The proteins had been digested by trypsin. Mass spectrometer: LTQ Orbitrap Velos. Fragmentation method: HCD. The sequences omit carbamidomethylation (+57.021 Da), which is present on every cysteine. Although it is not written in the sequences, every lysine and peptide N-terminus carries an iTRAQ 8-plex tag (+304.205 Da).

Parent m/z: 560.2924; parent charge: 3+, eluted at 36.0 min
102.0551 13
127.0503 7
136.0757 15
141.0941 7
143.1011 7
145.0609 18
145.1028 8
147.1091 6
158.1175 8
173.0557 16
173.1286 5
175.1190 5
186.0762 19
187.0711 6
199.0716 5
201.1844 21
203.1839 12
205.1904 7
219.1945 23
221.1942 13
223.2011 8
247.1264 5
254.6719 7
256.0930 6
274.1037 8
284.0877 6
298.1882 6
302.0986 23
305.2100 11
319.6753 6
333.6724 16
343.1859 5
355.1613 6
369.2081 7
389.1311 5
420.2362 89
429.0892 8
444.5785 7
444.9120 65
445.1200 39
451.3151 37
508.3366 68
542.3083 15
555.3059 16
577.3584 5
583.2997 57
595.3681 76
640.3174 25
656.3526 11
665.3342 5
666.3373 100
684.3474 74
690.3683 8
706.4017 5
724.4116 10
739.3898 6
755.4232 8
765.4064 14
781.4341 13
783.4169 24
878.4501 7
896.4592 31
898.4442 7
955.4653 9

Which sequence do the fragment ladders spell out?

Converting the precursor at m/z 560.2924 (3+) to neutral mass gives 1677.855 Da.

y ladder, starting at 19.018 for water plus a proton, read from the C-terminus:
y1 451.3151: +432.2973 = K(+304.21)
y2 508.3366: +57.0215 = G
y3 595.3681: +87.0315 = S
y4 724.4116: +129.0435 = E
y5 781.4341: +57.0225 = G
y6 896.4592: +115.0251 = D
Difference between MH+ and the last y ion: 782.40 = a stretch that the mass alone does not identify

b ladder (N-terminus first), start = proton (1.007):
b1 420.2362: +419.2289 = D with the terminal +304.21
b2 583.2997: +163.0635 = Y
b3 684.3474: +101.0477 = T
b4 783.4169: +99.0695 = V
b5 898.4442: +115.0273 = D
b6 955.4653: +57.0211 = G

Record: peptide DYTVDGESGK, matched; mass 1677.867 Da, calculated.

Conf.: high
What each peak is:
b3-H2O 666.3373
b1 420.2362
y3 595.3681
b3 684.3474
y2 508.3366
b2 583.2997
y1 451.3151
y6 896.4592
b4 783.4169
internal-DGE 302.0986
internal-SG 145.0609
internal-DG 173.0557
a2 555.3059
imm(Y) 136.0757
b4-H2O 765.4064
imm(E) 102.0551
y5 781.4341
cleaved tag 305.2100
a3 656.3526
y4 724.4116
b6 955.4653
internal-GES 274.1037
a4 755.4232
y6-H2O 878.4501
y2++ 254.6719
internal-SG-H2O 127.0503
b5 898.4442
internal-GES-H2O 256.0930
y3++ 298.1882
internal-DGE-H2O 284.0877
internal-GE 187.0711
y4-H2O 706.4017
internal-DGES 389.1311
y3-H2O 577.3584